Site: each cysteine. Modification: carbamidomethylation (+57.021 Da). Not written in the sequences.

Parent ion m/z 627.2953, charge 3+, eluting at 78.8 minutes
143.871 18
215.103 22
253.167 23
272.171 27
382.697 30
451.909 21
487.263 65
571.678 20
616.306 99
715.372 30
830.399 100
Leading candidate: IRPASS(+79.97)MGAVDVESQPR
Estimated confidence: weak
Competing matches: IRPAS(+79.97)SMGAVDVESQPR (weak)
Taxon: Caenorhabditis elegans
Marked peaks, taking the likeliest candidate: 272.171 = y(2)+ | 487.263 = y(4)+ | 616.306 = y(5)+ | 715.372 = y(6)+ | 830.399 = y(7)+ | 253.167 = b(2)-NH3+ | 215.103 = int(VD)

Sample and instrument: The biological material was derived from Caenorhabditis elegans. Experimental condition: material: whole animals, neuronal proteins labelled by TurboID; genotype: pkc-1(nj3) loss of function; pan-neuronal TurboID; time: young adult; extract: streptavidin-enriched proteins, phosphopeptides. The sample was digested using trypsin. The fragmentation method was HCD, and the measurements were made on Q Exactive HF.